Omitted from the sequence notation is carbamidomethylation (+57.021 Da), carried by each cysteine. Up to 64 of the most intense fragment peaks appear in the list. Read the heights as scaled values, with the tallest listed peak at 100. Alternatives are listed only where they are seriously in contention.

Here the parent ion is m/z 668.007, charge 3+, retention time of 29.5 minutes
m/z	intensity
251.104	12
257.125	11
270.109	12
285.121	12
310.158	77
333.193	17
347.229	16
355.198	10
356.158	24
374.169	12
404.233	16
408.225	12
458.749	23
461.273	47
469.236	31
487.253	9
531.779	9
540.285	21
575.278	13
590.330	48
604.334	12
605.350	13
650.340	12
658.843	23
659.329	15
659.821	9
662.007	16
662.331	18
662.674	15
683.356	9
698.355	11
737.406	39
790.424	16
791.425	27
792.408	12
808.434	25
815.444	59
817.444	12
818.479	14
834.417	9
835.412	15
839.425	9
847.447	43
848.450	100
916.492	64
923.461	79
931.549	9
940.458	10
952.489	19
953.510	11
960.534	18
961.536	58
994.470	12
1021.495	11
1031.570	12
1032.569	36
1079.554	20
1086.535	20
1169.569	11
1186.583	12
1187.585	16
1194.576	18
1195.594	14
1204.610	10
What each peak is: 923.46: b8, 916.49: y6, 815.44: y5, 590.33: b5, 461.27: y4, 808.43: b7, 458.75: y6++, 540.29: y7++, 1086.54: b9, 1079.55: y7, 1194.58: y8, 662.33: parent-NH3+++, 662.01: parent-H2O+++, 347.23: y3, 790.42: b7-H2O, 408.23: y5++, 1169.57: b10-H2O, 683.36: internal TK[Biotin]NI
Top candidate: KLNSFFADYTK[Biotin]NISK (90%)
PTMs: biotinylation on K11
Matched intensity: 37%
Bonds covered: 7 of 14
Source protein: Pilus assembly protein PilZ (BHS09_12120, A0A4Y6CYM1)
Location: 26-40
Protein's organism: Myxococcus xanthus
Precursor neutral mass: 2000.999 Da

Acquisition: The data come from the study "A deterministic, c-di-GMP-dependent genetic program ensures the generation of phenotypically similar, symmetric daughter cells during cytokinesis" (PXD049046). The biological material was derived from Myxococcus xanthus. Recorded for this sample: material: cells; treatment: biotin 100 µM and cephalexin 35 µg/ml; time: 4 h; medium: 1% CTT liquid medium; extract: streptavidin enrichment of biotinylated proteins, on-bead tryptic digest. Enzyme used for proteolysis: trypsin. MS2 spectra: HCD, acquired on Orbitrap Exploris 480.